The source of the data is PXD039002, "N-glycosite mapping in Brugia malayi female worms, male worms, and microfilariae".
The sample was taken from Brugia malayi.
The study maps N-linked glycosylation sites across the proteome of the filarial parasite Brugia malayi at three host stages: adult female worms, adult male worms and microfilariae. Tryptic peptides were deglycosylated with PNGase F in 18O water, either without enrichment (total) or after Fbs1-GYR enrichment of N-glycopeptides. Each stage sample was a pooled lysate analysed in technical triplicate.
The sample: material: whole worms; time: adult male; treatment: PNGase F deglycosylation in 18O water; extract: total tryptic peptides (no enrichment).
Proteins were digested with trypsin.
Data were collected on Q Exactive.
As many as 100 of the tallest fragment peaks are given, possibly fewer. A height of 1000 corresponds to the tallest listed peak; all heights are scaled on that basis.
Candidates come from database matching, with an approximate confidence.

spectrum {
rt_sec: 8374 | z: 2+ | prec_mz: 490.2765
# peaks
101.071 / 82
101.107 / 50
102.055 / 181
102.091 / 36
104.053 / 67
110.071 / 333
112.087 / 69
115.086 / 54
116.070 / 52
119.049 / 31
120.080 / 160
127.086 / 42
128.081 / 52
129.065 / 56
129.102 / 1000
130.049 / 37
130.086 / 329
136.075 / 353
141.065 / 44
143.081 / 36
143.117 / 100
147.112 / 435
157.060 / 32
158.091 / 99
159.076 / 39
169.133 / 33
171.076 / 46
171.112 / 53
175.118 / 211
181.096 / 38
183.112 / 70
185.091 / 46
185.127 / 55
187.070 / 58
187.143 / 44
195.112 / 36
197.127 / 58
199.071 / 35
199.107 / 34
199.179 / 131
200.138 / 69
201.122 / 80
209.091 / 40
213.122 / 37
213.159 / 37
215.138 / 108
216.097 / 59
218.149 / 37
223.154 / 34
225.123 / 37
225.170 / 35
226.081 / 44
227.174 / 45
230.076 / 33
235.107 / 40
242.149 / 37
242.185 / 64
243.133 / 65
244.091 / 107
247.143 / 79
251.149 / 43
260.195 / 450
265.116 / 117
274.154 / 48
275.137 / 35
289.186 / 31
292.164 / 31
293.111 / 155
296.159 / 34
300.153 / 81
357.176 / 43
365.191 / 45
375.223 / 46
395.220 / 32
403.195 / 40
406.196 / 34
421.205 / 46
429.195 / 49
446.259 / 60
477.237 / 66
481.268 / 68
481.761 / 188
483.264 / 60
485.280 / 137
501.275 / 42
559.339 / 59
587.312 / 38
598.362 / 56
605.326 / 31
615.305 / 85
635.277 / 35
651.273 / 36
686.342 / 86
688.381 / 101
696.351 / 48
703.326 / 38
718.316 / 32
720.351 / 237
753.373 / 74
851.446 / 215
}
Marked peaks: 101.107 = a1; 102.055 = E immonium; 129.102 = y1-H2O; 130.086 = y1-NH3; 136.075 = Y immonium; 147.112 = y1; 242.185 = y2-H2O; 260.195 = y2; 274.154 = b2-H2O; 275.137 = b2-NH3; 292.164 = b2; 300.153 = internal LAD; 375.223 = y3; 403.195 = b3-H2O; 406.196 = internal YEL; 421.205 = b3; 429.195 = internal ELAD; 446.259 = y4; 481.268 = p-H2O++; 481.761 = p-NH3++; 559.339 = y5; 587.312 = b5-H2O; 605.326 = b5; 688.381 = y6; 703.326 = b6-NH3; 720.351 = b6; 851.446 = y7
Assignment: KYELADLK (0.99)
Molecular formula: C45H74N10O14 | Matched intensity: 48% | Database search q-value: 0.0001 | Protein's organism: Brugia malayi | Precursor neutral mass: 978.538 Da | Order taken from the database: none